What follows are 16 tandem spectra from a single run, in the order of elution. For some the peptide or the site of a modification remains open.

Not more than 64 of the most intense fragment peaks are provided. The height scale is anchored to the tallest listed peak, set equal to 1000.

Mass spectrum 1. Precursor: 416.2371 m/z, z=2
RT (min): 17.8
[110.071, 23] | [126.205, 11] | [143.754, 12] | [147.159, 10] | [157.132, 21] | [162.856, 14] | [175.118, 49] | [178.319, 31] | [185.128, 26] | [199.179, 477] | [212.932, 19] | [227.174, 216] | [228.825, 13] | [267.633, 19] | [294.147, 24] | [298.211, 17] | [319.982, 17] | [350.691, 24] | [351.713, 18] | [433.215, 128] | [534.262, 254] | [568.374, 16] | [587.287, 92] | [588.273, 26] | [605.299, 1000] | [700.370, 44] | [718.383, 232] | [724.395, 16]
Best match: ILATGSNR
Conf.: 95%
Next best: -
Molecular formula: C34H62N12O12
Interpreted peaks: 175.118: y1 | 433.215: y4 | 534.262: y5 | 267.633: y5^2+ | 605.299: y6 | 718.383: y7 | 227.174: b2 | 298.211: b3 | 587.287: y6-H2O | 588.273: y6-NH3 | 294.147: y6-H2O^2+ | 700.370: y7-H2O | 350.691: y7-H2O^2+ | 199.179: a2 | 157.132: internal LA-CO | 185.128: internal LA

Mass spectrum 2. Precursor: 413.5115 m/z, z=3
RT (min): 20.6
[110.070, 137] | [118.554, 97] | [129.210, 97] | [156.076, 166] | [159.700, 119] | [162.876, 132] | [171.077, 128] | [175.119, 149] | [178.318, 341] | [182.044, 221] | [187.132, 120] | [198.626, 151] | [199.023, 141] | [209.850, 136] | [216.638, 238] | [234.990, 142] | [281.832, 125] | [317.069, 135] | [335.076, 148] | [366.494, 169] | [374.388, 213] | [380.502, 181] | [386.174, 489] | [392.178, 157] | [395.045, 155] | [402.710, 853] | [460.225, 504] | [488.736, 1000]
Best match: DM[+15.9949]GDGWETRR
Conf.: 90%
Next best: -
Molecular formula: C49H75N17O19S
Interpreted peaks: 175.119: y1 | 216.638: y3^2+ | 402.710: y6^2+ | 460.225: y7^2+ | 488.736: y8^2+ | 392.178: prec-CH4SO^3+

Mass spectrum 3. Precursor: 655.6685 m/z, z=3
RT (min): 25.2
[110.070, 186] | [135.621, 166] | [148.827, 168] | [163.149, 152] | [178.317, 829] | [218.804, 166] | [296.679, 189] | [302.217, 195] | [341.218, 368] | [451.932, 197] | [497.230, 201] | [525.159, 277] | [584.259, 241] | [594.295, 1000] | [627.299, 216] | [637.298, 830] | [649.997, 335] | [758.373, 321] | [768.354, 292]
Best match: none found

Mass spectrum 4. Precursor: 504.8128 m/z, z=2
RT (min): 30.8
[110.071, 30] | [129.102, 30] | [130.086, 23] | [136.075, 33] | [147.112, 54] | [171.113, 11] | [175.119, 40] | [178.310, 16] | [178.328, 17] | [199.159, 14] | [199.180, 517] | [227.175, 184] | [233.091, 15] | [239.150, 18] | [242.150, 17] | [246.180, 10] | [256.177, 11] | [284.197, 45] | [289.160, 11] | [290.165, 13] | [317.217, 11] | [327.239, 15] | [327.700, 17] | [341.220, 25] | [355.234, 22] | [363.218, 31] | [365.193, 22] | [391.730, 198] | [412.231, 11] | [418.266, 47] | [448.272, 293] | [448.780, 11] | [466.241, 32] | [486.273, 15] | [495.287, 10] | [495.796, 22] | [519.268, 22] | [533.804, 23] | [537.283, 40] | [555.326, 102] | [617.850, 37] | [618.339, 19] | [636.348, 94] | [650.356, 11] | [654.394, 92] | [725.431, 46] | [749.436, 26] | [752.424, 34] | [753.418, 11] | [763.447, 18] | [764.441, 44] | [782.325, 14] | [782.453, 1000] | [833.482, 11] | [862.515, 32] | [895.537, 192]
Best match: LLKEAAHVK
Conf.: 60%
Next best: -
Interpreted peaks: 147.112: y1 | 246.180: y2 | 782.453: y7 | 391.730: y7^2+ | 895.537: y8 | 448.272: y8^2+ | 227.175: b2 | 763.447: b7 | 862.515: b8 | 129.102: y1-H2O | 130.086: y1-NH3 | 636.348: y6-H2O | 764.441: y7-H2O | 199.180: a2 | 110.071: immonium H

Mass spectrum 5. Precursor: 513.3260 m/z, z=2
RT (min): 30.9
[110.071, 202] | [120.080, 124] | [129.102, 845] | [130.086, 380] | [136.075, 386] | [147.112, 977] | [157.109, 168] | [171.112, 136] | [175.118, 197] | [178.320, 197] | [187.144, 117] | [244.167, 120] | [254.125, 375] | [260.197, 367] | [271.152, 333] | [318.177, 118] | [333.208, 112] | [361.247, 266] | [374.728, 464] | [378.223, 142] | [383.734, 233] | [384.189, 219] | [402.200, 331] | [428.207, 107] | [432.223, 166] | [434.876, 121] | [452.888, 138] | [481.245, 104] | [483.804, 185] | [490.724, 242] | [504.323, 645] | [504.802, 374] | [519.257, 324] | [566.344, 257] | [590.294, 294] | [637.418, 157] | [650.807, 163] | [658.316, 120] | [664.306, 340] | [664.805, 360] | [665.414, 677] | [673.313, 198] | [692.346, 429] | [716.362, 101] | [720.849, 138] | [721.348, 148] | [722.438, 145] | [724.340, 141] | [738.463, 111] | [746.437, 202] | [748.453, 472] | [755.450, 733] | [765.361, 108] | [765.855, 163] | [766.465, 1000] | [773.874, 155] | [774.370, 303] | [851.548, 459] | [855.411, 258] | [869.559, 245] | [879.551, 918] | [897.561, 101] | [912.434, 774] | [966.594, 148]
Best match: RPVAAAVTLK
Conf.: 75%
Next best: -
Interpreted peaks: 147.112: y1 | 260.197: y2 | 361.247: y3 | 869.559: y9 | 566.344: b6 | 665.414: b7 | 333.208: b7^2+ | 766.465: b8 | 383.734: b8^2+ | 879.551: b9 | 129.102: y1-H2O | 130.086: y1-NH3 | 851.548: y9-H2O | 748.453: b8-H2O | 374.728: b8-H2O^2+ | 637.418: a7 | 738.463: a8 | 504.323: prec-H2O^2+
Probable second peptide in the scan: KGDTVTM[+15.9949]HYHGTLASNGNK/4 at m/z 512.50, with 318.177: y3 | 402.200: b4 | 432.223: y4 | 519.257: y5 | 590.294: y6

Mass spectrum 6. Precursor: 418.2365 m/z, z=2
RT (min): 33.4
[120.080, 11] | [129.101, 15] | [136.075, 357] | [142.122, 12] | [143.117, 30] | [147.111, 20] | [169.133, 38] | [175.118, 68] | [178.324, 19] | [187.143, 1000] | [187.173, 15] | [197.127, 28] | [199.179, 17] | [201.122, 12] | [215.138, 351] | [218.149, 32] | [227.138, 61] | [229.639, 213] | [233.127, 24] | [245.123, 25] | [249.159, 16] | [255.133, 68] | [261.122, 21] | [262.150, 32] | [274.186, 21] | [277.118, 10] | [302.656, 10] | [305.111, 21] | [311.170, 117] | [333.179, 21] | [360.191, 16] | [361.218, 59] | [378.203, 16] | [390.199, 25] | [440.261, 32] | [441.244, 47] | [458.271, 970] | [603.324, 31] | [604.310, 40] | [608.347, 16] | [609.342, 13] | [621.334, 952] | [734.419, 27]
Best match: TLYPVSR
Conf.: 90%
Next best: -
Molecular formula: C38H62N10O11
Interpreted peaks: 175.118: y1 | 262.150: y2 | 361.218: y3 | 458.271: y4 | 229.639: y4^2+ | 621.334: y5 | 311.170: y5^2+ | 734.419: y6 | 215.138: b2 | 378.203: b3 | 245.123: y2-NH3 | 440.261: y4-H2O | 441.244: y4-NH3 | 603.324: y5-H2O | 604.310: y5-NH3 | 302.656: y5-NH3^2+ | 197.127: b2-H2O | 360.191: b3-H2O | 187.143: a2 | 233.127: internal YP-CO | 261.122: internal YP | 136.075: immonium Y

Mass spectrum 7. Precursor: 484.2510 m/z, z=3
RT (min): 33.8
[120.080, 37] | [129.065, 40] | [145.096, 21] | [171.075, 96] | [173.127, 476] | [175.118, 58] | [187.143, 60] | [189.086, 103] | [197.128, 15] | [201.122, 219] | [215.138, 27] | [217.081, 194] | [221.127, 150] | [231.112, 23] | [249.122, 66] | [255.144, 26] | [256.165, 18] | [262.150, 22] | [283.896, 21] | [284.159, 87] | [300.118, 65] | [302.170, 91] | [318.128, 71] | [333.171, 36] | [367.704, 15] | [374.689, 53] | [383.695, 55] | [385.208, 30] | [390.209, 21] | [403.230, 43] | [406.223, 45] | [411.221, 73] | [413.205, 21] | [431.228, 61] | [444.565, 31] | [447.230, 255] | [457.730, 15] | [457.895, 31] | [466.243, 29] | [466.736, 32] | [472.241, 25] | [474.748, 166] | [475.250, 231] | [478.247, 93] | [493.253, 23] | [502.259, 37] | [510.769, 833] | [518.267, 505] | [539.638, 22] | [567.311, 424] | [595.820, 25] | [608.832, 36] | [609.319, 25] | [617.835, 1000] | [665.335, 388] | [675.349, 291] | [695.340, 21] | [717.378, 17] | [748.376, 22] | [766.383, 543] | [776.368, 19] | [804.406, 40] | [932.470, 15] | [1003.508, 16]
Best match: TDTLAQSAQGFRR
Conf.: 99%
Next best: -
Molecular formula: C60H99N21O21
Interpreted peaks: 175.118: y1 | 367.704: y6^2+ | 411.221: y7^2+ | 475.250: y8^2+ | 510.769: y9^2+ | 567.311: y10^2+ | 617.835: y11^2+ | 675.349: y12^2+ | 217.081: b2 | 318.128: b3 | 717.378: y6-NH3 | 804.406: y7-NH3 | 932.470: y8-NH3 | 466.243: y8-H2O^2+ | 466.736: y8-NH3^2+ | 1003.508: y9-NH3 | 608.832: y11-H2O^2+ | 609.319: y11-NH3^2+ | 300.118: b3-H2O | 413.205: b4-H2O | 189.086: a2 | 478.247: prec-H2O^3+ | 187.143: internal TL-CO | 197.128: internal TL-H2O | 215.138: internal TL | 120.080: immonium F
Probable second peptide in the scan: SLTFAGQSR/2 at m/z 483.75, with 201.122: b2 | 262.150: y2 | 302.170: b3 | 390.209: y3 | 447.230: y4 | 518.267: y5 | 665.335: y6 | 766.383: y7

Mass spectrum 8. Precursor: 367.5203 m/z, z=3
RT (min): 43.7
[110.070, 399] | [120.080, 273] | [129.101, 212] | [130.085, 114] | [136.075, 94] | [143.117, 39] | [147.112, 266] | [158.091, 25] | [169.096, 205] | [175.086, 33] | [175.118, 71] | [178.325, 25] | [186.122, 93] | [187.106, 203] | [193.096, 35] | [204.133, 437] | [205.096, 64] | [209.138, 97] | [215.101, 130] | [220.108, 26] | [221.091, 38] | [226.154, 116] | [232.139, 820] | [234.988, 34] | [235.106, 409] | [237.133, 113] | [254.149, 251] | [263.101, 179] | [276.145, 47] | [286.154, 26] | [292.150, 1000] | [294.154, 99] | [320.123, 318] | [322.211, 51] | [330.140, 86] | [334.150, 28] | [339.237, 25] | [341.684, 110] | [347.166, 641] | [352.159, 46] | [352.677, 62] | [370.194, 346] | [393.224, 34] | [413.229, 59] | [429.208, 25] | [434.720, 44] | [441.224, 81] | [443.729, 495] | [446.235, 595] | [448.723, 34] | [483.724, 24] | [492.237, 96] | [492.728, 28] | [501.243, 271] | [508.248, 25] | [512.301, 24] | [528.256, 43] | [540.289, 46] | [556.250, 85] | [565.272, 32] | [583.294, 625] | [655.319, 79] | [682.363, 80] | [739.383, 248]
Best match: no peptide assigned

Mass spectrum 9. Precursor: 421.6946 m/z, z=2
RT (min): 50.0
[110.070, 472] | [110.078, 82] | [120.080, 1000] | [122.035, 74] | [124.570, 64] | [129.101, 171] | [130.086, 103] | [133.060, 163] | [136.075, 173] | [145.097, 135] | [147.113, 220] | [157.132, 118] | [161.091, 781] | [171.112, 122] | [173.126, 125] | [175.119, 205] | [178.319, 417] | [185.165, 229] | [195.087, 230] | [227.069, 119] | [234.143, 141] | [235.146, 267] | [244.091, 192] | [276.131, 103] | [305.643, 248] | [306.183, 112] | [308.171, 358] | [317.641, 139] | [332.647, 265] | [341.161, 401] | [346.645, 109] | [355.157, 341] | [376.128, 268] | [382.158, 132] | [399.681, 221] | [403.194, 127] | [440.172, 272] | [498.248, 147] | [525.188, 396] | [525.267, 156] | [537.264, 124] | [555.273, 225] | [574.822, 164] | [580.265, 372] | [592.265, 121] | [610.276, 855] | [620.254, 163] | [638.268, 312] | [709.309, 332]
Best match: no reliable match

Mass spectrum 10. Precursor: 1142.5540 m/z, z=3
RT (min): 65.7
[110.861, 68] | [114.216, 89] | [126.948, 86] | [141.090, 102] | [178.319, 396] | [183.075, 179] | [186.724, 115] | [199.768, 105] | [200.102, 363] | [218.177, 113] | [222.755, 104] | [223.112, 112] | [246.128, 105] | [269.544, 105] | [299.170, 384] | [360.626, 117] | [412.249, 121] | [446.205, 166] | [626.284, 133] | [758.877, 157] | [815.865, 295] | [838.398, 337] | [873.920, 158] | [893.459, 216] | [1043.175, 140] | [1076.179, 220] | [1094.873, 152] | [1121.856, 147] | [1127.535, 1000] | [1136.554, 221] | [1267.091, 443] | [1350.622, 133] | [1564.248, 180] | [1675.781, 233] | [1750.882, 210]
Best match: unknown

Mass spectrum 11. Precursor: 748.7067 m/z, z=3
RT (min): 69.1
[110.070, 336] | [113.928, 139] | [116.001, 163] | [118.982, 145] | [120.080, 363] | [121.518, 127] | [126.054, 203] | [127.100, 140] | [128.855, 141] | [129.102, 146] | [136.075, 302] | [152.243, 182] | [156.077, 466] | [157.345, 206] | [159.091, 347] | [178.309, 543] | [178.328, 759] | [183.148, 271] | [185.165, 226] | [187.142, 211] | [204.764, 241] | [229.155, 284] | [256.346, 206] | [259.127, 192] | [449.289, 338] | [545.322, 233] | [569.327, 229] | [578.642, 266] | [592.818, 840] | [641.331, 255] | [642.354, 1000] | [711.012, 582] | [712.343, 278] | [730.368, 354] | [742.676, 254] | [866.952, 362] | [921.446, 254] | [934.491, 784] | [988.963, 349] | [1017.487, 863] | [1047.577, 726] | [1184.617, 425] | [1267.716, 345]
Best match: no peptide assigned

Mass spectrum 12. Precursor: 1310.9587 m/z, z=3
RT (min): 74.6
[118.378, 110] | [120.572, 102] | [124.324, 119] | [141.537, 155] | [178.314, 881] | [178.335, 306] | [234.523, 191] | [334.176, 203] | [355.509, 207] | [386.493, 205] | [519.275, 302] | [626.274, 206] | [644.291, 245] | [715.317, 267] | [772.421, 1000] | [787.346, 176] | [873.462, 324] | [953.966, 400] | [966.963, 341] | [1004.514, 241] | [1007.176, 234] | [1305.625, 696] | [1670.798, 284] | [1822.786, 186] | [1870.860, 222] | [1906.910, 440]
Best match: none found
Several fragments fit a peptide of similar m/z: EETAGGVAPGEGADYVIMTPGVGLDSK/2 at m/z 1310.62, with 519.275: y5 | 644.291: b7 | 772.421: y8 | 873.462: y9 | 1004.514: y10

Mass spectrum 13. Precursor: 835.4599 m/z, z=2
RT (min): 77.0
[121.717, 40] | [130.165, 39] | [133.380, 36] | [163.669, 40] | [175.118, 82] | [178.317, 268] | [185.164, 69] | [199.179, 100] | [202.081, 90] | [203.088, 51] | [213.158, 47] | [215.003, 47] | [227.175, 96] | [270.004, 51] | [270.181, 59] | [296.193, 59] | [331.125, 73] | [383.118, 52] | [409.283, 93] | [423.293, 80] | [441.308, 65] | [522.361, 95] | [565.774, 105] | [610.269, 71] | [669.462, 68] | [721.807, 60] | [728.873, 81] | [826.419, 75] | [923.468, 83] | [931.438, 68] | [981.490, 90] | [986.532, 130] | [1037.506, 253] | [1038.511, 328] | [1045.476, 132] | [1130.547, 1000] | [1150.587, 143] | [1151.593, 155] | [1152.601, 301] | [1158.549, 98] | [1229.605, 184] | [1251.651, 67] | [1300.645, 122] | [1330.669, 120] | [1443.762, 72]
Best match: LILTVPSTLSYGYSR
Conf.: 90%
Next best: -
Molecular formula: C77H124N18O23
Interpreted peaks: 175.118: y1 | 1130.547: y10 | 565.774: y10^2+ | 1229.605: y11 | 1330.669: y12 | 1443.762: y13 | 227.175: b2 | 441.308: b4 | 423.293: b4-H2O | 522.361: b5-H2O | 199.179: a2

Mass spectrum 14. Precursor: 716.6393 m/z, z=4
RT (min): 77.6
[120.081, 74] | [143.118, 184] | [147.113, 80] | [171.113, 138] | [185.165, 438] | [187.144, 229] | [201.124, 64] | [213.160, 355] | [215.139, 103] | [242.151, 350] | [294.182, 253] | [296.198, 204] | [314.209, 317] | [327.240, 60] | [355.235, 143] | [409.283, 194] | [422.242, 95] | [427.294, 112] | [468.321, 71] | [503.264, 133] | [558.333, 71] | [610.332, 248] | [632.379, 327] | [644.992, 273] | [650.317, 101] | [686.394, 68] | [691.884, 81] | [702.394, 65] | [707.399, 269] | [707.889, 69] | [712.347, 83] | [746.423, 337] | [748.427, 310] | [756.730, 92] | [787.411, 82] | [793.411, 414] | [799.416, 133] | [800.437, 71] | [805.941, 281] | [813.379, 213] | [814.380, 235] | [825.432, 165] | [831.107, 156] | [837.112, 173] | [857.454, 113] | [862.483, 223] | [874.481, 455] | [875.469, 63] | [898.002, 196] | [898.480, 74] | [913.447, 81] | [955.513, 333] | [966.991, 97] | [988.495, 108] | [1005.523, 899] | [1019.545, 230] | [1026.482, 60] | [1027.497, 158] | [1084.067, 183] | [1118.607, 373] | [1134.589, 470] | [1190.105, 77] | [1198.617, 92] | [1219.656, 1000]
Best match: AVALLQTEQDALDLRPENALALHYAK
Conf.: 99%
Next best: -
Molecular formula: C127H207N35O40
Interpreted peaks: 147.113: y1 | 702.394: y6 | 691.884: y12^2+ | 748.427: y13^2+ | 805.941: y14^2+ | 862.483: y15^2+ | 898.002: y16^2+ | 955.513: y17^2+ | 1019.545: y18^2+ | 1084.067: y19^2+ | 1134.589: y20^2+ | 756.730: y20^3+ | 1198.617: y21^2+ | 799.416: y21^3+ | 837.112: y22^3+ | 898.480: y24^3+ | 171.113: b2 | 242.151: b3 | 355.235: b4 | 468.321: b5 | 201.124: y2-NH3 | 1190.105: y21-NH3^2+ | 143.118: a2 | 327.240: a4
Probable second peptide in the scan: IVTIMQNPLQFK/2 at m/z 716.40, with 213.160: b2 | 294.182: y2 | 314.209: b3 | 422.242: y3 | 427.294: b4 | 558.333: b5 | 632.379: y5 | 686.394: b6 | 746.423: y6 | 800.437: b7 | 874.481: y7 | 1005.523: y8 | 1118.607: y9 | 1219.656: y10

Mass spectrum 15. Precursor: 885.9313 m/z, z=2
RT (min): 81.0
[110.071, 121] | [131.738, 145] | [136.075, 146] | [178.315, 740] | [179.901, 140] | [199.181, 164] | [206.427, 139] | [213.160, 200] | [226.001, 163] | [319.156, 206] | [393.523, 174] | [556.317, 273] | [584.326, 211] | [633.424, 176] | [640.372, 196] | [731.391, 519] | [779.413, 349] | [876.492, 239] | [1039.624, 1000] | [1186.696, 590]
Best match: unassigned

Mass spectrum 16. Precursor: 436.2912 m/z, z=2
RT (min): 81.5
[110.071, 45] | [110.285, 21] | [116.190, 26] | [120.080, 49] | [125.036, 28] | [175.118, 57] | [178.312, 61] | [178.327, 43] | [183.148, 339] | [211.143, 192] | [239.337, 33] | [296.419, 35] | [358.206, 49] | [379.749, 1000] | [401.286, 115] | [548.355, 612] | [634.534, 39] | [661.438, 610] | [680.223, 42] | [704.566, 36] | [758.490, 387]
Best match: LPLFLIR
Conf.: 60%
Next best: LPLFLLR (30%)
Interpreted peaks (first sequence): 175.118: y1 | 401.286: y3 | 548.355: y4 | 661.438: y5 | 758.490: y6 | 379.749: y6^2+ | 211.143: b2 | 183.148: a2 | 120.080: immonium F

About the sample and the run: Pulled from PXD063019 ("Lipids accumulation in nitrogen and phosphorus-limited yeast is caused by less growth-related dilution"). Organisms in this study: Yarrowia lipolytica and Rhodotorula toruloides. Conditions of this sample: strain: IFO0880; material: cells; method: label-free data-dependent acquisition, Orbitrap Fusion Lumos. The protease used was trypsin. The experiment used HCD for fragmentation.